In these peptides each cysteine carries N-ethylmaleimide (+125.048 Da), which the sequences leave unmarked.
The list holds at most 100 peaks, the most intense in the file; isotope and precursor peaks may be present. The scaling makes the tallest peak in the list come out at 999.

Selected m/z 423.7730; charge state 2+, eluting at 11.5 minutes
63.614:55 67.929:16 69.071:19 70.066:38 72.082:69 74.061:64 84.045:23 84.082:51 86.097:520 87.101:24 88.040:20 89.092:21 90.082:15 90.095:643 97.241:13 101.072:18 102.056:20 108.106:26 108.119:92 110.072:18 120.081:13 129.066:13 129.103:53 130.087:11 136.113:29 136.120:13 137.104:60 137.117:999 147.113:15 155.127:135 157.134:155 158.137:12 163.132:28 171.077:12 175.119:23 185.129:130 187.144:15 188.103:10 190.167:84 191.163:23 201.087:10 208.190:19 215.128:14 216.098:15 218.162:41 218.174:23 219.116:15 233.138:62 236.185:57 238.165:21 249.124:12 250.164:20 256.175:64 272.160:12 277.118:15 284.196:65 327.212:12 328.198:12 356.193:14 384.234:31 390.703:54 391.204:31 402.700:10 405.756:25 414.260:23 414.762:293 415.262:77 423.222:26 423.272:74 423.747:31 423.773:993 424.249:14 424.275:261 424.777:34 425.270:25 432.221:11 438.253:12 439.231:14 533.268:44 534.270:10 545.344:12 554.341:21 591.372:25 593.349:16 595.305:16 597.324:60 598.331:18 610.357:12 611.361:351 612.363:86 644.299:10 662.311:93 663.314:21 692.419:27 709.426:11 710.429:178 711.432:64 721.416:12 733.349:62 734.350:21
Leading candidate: K[Label:13C(6)15N(2)]VGGLGATK[Label:13C(6)15N(2)]
Confidence in the match: near certain
Also possible: none in contention
Elemental formula: C24[13C]12H67N7[15N]4O11 | Theoretical neutral mass: 845.5306 Da | Bonds covered: 7 of 8 | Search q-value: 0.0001 | Source protein: ADP-ribosylation factor GTPase activating protein 3, isoform H (ArfGAP3, A8JNX0) | Position in protein: 229-237 | Protein's organism: Drosophila melanogaster | Neutral mass: 845.531 Da | Residues whose order the peaks leave open: G4-L5
Explained peaks:
137.117  y1-H2O
423.773  precursor^2
86.097  Imm-L/I
611.361  y7
424.275  precursor^2 iso1
710.429  y8
155.127  y1
612.363  y7 iso1
72.082  Imm-V
711.432  y8 iso1
256.175  y2
74.061  Imm-T
236.185  b2
424.777  precursor^2 iso2
384.234  y4
692.419  b8
591.372  b7
87.101  Imm-L/I iso1
218.174  b2-H2O
238.165  y2-H2O
554.341  y6
208.190  a2
593.349  y7-H2O
327.212  y3

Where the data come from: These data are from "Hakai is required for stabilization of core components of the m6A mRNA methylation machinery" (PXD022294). In terms of species, the sample is from Drosophila melanogaster. Sample conditions: strain: S2R+; material: cells; silac mix: Hakai knockdown (heavy) vs lacZ control knockdown (light), forward. The protease used was trypsin. Instrument = Q Exactive Plus; fragmentation = HCD.